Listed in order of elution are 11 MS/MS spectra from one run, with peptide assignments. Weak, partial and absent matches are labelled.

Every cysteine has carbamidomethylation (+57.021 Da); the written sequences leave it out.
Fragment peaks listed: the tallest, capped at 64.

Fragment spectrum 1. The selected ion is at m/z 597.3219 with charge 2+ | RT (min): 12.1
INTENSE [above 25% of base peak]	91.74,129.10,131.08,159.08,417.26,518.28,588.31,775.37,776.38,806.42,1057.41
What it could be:
* SATKDQTTTIK [possible]
Assignments: y1-H2O 129.10; a2 131.08; b2 159.08; y9(2+) 518.28; p-H2O(2+) 588.31; y7 806.42

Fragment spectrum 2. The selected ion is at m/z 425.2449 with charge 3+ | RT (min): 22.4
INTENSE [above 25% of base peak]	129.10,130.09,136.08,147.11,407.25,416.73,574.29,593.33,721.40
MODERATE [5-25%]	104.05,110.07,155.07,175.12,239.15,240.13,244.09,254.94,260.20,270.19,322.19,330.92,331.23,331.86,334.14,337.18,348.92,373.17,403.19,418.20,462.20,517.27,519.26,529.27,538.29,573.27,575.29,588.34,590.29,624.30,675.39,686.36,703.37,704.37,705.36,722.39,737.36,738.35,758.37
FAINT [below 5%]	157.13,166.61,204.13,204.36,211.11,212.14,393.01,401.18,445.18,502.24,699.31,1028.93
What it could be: no peptide assigned
A peptide near this m/z would explain some peaks: LRHMYGVNER (3+, m/z 425.55): y1 175.12; b2 270.19; b3 407.25; y3 418.20; y4 517.27; b4 538.29; y5 574.29; y6 737.36

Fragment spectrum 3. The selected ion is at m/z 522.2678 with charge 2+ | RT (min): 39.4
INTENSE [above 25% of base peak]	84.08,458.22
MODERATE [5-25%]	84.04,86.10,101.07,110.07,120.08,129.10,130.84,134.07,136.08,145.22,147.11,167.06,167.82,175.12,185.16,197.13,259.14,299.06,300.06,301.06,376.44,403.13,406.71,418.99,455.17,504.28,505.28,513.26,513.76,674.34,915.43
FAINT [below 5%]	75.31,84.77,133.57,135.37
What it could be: not identified

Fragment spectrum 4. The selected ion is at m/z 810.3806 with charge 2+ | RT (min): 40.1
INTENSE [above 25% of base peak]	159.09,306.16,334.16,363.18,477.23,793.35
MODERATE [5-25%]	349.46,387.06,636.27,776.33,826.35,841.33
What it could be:
* WFGTYEAKGAASGM(ox)K [unlikely]
Assignments: imm(W) 159.09; a2 306.16; b2 334.16; a3 363.18

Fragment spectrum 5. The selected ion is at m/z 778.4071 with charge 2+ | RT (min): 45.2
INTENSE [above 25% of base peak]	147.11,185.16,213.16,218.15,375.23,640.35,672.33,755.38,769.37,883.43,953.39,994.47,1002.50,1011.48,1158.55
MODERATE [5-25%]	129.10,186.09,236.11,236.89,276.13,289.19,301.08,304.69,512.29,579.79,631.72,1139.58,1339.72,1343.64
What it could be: not identified

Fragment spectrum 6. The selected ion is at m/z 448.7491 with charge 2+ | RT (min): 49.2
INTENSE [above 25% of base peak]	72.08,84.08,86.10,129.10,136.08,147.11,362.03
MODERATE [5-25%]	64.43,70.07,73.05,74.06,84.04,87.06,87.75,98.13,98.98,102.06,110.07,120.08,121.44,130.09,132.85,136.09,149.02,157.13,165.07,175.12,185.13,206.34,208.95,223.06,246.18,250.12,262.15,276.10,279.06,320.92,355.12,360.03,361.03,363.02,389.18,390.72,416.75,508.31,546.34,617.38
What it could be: unidentified

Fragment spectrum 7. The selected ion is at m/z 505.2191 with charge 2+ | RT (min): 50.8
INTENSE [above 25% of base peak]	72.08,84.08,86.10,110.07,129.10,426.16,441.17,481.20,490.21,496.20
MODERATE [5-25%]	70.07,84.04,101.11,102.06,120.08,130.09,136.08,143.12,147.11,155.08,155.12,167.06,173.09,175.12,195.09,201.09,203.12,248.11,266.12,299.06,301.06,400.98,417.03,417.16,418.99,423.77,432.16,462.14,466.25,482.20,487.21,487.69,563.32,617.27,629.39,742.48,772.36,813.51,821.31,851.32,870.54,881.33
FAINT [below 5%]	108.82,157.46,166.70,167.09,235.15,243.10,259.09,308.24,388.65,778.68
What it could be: not identified
A peptide near this m/z would explain some peaks: HGALIVIER (2+, m/z 504.30): y1 175.12; b2 195.09; b3 266.12; y5 629.39; y6 742.48; y7 813.51; y8 870.54

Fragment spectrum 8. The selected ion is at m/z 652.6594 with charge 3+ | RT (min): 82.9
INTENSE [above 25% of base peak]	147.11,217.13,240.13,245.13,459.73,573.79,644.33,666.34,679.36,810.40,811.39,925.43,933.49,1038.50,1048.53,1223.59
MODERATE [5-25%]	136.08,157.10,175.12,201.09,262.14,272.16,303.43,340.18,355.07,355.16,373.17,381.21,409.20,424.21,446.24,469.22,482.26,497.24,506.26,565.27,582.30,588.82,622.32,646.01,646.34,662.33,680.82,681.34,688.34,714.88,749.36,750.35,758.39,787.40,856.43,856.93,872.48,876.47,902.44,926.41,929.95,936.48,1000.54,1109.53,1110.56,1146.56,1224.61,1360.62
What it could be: none found

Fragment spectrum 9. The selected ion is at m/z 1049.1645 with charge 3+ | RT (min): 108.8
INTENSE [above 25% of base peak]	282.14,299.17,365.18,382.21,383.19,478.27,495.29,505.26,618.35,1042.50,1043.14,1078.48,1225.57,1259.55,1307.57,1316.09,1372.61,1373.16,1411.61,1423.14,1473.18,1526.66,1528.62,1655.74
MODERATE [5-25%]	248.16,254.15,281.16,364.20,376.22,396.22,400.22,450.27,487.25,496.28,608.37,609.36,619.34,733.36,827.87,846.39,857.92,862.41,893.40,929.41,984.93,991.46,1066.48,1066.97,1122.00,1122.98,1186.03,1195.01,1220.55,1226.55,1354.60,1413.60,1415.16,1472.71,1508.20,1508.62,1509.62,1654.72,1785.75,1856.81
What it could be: no confident match

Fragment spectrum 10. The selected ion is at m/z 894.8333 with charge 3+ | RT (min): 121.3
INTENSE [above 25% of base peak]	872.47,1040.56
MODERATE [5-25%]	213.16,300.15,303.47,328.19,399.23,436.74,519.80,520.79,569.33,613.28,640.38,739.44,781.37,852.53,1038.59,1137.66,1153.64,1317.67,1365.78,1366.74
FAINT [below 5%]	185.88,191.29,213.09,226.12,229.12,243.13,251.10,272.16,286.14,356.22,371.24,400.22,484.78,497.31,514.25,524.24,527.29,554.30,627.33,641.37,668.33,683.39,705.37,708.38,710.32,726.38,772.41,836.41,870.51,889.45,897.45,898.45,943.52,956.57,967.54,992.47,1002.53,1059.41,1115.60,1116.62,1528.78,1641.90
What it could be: unidentified
A peptide near this m/z would explain some peaks: NKGVQLVLDAVLDYLPAPTDVEAIK (3+, m/z 894.50): b5 527.29; b6 640.38; b8 852.53; y8 872.47; y9 943.52; y10 1040.56; b11 1137.66; y11 1153.64; b13 1365.78

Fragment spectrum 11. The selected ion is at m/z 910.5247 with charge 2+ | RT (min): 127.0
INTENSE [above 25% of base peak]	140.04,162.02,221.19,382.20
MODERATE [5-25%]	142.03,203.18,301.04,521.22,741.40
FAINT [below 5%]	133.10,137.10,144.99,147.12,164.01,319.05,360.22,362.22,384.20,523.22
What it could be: none found

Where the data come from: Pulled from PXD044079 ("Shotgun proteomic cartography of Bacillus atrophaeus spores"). Sample organism: Bacillus atrophaeus ATCC 9372. Enzymatic digestion was performed using trypsin. Note that the instrument was Q Exactive HF.